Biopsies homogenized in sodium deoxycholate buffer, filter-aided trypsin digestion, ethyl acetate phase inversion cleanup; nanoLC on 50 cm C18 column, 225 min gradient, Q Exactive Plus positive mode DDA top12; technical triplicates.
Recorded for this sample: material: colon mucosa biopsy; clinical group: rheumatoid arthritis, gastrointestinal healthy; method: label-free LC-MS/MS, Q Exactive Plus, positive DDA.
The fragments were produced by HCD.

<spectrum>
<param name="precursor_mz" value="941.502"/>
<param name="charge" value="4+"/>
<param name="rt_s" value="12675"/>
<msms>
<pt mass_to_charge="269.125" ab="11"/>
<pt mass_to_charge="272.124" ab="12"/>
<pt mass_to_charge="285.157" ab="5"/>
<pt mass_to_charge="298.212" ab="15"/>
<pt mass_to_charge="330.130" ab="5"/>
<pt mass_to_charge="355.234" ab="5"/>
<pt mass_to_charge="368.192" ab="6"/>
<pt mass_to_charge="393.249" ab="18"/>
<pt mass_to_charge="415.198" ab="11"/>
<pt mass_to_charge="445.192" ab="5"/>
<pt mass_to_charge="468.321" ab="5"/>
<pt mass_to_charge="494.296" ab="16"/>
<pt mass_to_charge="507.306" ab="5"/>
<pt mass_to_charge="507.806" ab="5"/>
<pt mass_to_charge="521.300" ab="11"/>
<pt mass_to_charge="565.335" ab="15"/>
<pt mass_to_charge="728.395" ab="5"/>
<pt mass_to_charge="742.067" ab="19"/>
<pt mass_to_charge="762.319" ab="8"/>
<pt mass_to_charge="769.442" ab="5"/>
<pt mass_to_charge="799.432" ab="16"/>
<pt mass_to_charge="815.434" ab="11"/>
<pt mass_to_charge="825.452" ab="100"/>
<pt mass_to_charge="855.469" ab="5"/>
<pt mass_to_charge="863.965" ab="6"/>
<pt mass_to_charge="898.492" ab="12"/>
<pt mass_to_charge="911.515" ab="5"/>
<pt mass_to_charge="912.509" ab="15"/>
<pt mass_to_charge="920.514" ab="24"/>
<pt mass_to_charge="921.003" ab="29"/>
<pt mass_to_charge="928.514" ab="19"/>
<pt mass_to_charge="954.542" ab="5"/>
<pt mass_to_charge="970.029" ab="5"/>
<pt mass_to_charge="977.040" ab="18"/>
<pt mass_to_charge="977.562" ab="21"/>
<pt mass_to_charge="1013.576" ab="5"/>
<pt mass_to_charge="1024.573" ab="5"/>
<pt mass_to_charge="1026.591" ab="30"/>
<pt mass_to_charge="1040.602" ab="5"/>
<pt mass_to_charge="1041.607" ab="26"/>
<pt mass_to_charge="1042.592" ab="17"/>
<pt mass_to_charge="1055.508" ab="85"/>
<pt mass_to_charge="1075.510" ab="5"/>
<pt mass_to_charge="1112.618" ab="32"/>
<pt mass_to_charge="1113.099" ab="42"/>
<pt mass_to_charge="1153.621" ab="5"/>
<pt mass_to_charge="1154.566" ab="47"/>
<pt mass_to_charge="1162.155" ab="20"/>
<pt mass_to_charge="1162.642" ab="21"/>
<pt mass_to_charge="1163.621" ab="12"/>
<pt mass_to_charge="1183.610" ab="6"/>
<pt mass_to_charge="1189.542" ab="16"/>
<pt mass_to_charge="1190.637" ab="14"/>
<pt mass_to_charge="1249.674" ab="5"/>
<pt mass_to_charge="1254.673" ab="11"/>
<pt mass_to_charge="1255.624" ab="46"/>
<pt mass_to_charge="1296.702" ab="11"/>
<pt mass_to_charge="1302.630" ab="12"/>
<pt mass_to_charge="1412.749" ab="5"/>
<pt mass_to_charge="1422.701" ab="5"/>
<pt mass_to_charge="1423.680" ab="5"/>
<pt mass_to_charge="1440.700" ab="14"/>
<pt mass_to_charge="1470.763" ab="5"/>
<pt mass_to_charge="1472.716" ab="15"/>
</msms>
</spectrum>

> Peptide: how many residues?
34 amino acid residues.

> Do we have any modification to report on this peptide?
Modifications to report: none.

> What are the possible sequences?
LSEDKKNIILEEGKEILVGDVGQTVDDPYATFVK [99%]

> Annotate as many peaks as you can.
VGD internal: 272.124
VGQ internal: 285.157
VDD internal: 330.130
y3: 393.249
b4: 445.192
y4: 494.296
b9²⁺: 521.300
y5: 565.335
y6: 728.395
b20³⁺: 742.067
b14²⁺: 799.432
b7: 815.434
y7: 825.452
b15²⁺: 863.965
b16-H2O²⁺: 911.515
b16²⁺: 920.514
b8: 928.514
b17²⁺: 977.040
b9-NH3: 1024.573
b18²⁺: 1026.591
b9: 1041.607
y9: 1055.508
b20²⁺: 1112.618
b21-NH3²⁺: 1153.621
y10: 1154.566
b21²⁺: 1162.155
b22²⁺: 1190.637
b23²⁺: 1254.673
y11: 1255.624
b24-NH3²⁺: 1296.702
b12: 1412.749
y13-H2O: 1422.701
y13-NH3: 1423.680
y13: 1440.700

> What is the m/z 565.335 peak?
The peak at m/z 565.335 comes from y5, that is, the last 5 residues (ATFVK), charge 1+.

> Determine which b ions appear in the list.
b4, b7, b8, b9, b12, b14, b15, b16, b17, b18, b20, b21, b22 and b23.

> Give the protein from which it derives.
Cofilin-1 (CFL1, P23528), residues 40 to 73.

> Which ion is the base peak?
What appears at m/z 825.452 is y7, namely the last 7 residues (PYATFVK), charge 1+.